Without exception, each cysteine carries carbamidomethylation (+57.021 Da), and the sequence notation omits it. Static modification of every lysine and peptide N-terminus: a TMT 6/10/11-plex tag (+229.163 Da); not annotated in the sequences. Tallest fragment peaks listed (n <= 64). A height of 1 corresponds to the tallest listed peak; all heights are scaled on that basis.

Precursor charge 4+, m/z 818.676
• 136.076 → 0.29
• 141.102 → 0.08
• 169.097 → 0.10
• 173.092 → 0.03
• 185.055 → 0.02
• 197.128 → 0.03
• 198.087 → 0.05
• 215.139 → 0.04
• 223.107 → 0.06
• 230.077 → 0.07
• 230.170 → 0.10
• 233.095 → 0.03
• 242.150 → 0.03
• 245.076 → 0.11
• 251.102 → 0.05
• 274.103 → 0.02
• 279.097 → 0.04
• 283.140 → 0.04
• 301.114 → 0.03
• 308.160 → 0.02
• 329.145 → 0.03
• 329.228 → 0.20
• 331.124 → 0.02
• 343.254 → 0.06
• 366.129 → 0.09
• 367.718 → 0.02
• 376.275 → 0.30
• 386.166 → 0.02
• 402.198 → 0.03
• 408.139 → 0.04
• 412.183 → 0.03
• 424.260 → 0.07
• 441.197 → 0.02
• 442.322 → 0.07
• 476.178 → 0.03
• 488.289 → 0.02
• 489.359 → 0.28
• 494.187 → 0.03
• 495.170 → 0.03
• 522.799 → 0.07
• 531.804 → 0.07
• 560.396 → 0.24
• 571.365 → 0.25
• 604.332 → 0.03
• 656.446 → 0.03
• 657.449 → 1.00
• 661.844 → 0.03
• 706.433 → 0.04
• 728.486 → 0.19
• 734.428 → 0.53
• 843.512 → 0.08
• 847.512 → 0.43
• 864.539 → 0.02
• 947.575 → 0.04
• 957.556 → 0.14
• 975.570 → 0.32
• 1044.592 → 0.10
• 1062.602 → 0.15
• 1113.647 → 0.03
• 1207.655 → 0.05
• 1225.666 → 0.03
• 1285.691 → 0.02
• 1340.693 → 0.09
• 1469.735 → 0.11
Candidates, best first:
1. IVEYLQSYDEITAMTGDGVNDAPALK - 99%
Modifications: only the fixed ones | Molecular formula: C139[13C]8H233N31[15N]2O48S | Share of listed intensity explained: 91% | Backbone bonds with an ion: 19 of 25
Peak assignments:
136.076 → imm(Y)
141.102 → int AP-CO
169.097 → int AP
173.092 → int TA
197.128 → int IT-H2O
215.139 → int IT
223.107 → int SY-CO
230.077 → int ND
230.170 → whole tag
233.095 → int MT
242.150 → int LQ
245.076 → int DE
251.102 → int SY
274.103 → int TGD
279.097 → int YD
301.114 → int NDA
329.145 → int VND
329.228 → y4^2
331.124 → int TGDG
343.254 → b1
366.129 → int SYD
376.275 → y1
386.166 → int DGVN
408.139 → int YDE
442.322 → b2
489.359 → y2
494.187 → int QSYD
495.170 → int SYDE
560.396 → y3
571.365 → b3
657.449 → y4
706.433 → a4
728.486 → y5
734.428 → b4
843.512 → y6
847.512 → b5
947.575 → a6
957.556 → y7
975.570 → b6
1044.592 → b7-H2O
1062.602 → b7
1113.647 → y9
1207.655 → b8-H2O
1225.666 → b8
1285.691 → y11
1340.693 → b9
1469.735 → b10

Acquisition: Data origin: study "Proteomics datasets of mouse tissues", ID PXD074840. The origin of the sample is Mus musculus. The proteins had been digested by trypsin. Mass spectrometer Orbitrap Exploris 240, fragmentation HCD.